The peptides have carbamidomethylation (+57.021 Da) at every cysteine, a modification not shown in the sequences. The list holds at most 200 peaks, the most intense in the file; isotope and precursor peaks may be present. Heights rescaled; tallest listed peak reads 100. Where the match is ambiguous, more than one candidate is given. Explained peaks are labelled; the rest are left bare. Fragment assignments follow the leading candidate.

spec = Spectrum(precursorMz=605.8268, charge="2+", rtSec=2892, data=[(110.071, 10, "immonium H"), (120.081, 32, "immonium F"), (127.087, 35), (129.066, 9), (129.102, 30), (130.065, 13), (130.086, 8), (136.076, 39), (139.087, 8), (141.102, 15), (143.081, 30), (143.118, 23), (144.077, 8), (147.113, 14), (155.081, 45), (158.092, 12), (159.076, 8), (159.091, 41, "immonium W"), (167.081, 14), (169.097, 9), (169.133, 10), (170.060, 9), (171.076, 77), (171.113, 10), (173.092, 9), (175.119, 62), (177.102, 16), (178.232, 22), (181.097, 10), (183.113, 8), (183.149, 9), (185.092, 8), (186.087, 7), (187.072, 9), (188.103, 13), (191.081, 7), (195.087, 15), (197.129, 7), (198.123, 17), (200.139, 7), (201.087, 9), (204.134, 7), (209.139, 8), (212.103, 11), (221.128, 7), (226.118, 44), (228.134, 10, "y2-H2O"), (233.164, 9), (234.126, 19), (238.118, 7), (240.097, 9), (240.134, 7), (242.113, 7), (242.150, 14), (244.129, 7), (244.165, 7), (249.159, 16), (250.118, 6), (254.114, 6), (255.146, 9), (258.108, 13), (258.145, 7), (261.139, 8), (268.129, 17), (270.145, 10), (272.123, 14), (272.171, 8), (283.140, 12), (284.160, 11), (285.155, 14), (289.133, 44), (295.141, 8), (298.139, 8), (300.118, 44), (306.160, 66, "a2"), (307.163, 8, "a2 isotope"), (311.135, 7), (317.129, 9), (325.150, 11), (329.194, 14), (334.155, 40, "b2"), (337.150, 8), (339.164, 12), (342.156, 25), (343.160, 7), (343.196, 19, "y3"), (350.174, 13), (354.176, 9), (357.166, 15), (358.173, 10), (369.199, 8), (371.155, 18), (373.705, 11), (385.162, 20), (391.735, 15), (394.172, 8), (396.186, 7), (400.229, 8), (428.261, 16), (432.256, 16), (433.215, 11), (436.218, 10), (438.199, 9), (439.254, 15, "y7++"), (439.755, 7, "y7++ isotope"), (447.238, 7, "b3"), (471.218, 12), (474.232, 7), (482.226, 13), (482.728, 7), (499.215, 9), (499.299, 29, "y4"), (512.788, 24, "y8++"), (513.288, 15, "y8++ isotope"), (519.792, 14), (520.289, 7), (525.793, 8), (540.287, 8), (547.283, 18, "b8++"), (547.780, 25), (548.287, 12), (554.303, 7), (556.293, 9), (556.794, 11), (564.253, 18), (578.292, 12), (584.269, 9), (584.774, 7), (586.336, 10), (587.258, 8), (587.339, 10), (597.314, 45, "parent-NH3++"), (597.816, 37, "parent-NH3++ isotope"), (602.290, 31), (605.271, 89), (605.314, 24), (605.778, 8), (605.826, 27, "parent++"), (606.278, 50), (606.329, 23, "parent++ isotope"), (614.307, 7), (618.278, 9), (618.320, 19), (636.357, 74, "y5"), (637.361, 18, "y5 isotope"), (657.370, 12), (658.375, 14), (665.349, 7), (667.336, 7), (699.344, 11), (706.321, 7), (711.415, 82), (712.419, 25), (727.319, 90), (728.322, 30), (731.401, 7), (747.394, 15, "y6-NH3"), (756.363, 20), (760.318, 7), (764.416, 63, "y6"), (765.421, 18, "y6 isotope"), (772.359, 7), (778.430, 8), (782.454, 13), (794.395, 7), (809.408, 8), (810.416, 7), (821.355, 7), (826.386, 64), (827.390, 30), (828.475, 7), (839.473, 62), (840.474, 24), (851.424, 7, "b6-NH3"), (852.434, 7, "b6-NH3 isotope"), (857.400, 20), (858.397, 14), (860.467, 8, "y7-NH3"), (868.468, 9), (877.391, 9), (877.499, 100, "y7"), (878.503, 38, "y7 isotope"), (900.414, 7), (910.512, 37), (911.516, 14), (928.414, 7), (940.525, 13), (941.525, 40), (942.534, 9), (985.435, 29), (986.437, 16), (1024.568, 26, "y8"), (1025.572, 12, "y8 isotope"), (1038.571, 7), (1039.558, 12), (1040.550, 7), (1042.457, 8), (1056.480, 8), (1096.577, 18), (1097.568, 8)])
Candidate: WFLQHRPQV
Probability correct: 0.99
Lower-ranked matches: nothing close
Formula: C58H83N17O12
Theoretical neutral mass: 1209.6407 Da
Bond coverage: 7 of 8
Precursor neutral mass: 1209.639 Da

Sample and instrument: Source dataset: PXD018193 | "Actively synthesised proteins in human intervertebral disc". The sample material stems from Homo sapiens. The study examines newly synthesised proteins in human intervertebral disc tissue to compare young (scoliosis surgery) and aged degenerated discs. Nucleus pulposus and annulus fibrosus explants were cultured ex vivo with heavy arginine and lysine so that only newly made proteins carry the label. Experimental condition: material: annulus fibrosus; treatment: ex vivo explant culture with heavy arginine and lysine in hypoxia (1% oxygen); time: 7 days; medium: arginine- and lysine-free alpha-MEM with 10% dialysed FBS, Arg6 and Lys4. Proteins were digested with trypsin. The spectra come from Orbitrap Fusion Lumos, and fragmentation was by HCD.